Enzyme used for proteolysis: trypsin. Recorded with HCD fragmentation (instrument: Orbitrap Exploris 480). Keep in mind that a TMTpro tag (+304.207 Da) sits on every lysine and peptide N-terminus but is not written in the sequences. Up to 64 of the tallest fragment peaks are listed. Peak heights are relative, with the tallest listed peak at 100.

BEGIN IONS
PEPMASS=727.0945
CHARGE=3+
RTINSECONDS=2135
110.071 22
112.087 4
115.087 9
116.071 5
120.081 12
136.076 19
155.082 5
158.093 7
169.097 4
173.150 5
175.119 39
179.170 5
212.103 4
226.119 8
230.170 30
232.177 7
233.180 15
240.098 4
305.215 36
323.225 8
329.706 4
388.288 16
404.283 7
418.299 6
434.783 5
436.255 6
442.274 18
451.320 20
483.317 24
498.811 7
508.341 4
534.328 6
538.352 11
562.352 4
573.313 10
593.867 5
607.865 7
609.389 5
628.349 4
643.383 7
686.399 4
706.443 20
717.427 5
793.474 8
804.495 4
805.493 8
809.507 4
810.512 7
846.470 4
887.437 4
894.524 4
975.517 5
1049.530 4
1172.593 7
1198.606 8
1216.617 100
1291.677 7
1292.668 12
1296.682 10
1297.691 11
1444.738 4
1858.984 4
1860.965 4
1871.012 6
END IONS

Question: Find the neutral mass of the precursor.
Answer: The value is 2178.262 Da, the product of (m/z − 1.00728) and 3.

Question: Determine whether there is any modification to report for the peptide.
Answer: None to report.

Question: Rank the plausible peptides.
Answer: MKQAFATSPASK
Confidence: 99%

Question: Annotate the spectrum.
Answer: {"imm F": 120.081, "tag ion": 305.215, "b(2)++": 434.783, "b(1)+": 436.255, "y(1)+": 451.320, "b(3)++": 498.811, "b(4)++": 534.328, "y(2)+": 538.352, "b(5)++": 607.865, "y(3)+": 609.389, "b(6)++": 643.383, "y(4)+": 706.443, "y(5)+": 793.474, "y(6)+": 894.524}

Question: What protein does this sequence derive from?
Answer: Rho family-interacting cell polarization regulator 2 (RIPOR2, Q9Y4F9), residues 159 to 170.

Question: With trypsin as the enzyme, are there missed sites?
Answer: 1, after K2.